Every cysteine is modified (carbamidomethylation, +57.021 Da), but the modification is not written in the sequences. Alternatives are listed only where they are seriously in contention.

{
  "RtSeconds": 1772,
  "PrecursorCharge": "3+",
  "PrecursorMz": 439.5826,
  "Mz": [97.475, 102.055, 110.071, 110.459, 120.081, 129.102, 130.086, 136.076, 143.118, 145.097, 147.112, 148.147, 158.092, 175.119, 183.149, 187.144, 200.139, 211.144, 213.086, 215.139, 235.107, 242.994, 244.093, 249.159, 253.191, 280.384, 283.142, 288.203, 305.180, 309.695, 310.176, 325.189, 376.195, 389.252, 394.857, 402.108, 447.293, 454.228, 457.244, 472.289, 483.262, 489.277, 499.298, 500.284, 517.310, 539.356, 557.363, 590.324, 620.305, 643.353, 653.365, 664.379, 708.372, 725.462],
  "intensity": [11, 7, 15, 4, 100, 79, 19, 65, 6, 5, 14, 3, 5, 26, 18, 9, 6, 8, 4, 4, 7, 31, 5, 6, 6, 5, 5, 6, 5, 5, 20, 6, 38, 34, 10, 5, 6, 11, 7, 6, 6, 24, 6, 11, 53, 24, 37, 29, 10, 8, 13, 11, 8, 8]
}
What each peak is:
120.08,imm(F)
517.31,y_4
389.25,y_3
175.12,y_1
653.37,b_6
500.28,y_4-NH3
664.38,y_5
454.23,internal PINE
102.06,imm(E)
499.30,y_4-H2O
325.19,internal PIN
200.14,b_2
288.20,y_2
158.09,y_1-NH3
Candidate sequences:
- AKPINEFQTIR - 0.99
Modified residues: none | Calculated mass: 1315.7248 Da | Intensity explained: 34% | Backbone bonds with an ion: 6 of 10 | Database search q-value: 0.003 | From protein: PiggyBac transposable element-derived protein domain-containing protein (GSPATT00004877001, A0BIY7) | Residues: 193-203 | Species: Paramecium tetraurelia | Neutral mass: 1315.726 Da

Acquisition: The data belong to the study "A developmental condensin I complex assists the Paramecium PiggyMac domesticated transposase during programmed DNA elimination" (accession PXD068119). Sample species: Paramecium tetraurelia. Peptides were produced with trypsin as the protease. Data were collected on timsTOF Pro 2.